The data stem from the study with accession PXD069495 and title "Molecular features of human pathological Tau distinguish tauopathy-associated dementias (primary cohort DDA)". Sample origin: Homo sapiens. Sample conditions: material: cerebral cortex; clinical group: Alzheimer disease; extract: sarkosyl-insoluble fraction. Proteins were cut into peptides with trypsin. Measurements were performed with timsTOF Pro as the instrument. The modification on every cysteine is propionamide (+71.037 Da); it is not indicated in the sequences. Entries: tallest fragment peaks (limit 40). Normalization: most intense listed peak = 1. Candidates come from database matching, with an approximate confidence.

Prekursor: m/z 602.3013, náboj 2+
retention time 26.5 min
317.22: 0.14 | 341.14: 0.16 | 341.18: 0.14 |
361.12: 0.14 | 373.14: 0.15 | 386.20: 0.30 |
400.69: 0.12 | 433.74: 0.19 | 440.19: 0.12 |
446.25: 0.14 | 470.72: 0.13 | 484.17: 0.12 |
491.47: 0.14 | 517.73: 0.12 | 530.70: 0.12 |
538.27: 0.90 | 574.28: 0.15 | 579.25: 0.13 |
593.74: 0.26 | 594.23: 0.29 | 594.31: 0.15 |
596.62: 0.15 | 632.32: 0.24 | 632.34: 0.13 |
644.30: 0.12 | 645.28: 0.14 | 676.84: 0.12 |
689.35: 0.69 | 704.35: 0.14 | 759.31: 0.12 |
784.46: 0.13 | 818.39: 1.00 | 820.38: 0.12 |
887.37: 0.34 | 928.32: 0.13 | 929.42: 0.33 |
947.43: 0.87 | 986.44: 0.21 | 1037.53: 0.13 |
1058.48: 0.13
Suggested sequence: GAKEEGGEEVAK
P(correct): 99%
Formula: C49H82N14O21; Calculated monoisotopic mass: 1202.5779 Da; Mass error: +8.4 ppm; Bonds covered: 8 of 11; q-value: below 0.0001; Protein: Band 4.1-like protein 3 (EPB41L3, Q9Y2J2); Taxon: Homo sapiens; Peptide ends: one end was not made by the enzyme; Order not shown by the fragments: G1-A2, G7-E8, A11-K12
Interpreted peaks: 317.22 -> y3; 446.25 -> y4; 632.32 -> y6; 689.35 -> y7; 818.39 -> y8; 947.43 -> y9; 538.27 -> y10++; 386.20 -> b4; 887.37 -> b9; 986.44 -> b10; 400.69 -> y8-H2O++; 929.42 -> y9-H2O; 373.14 -> int. EEGG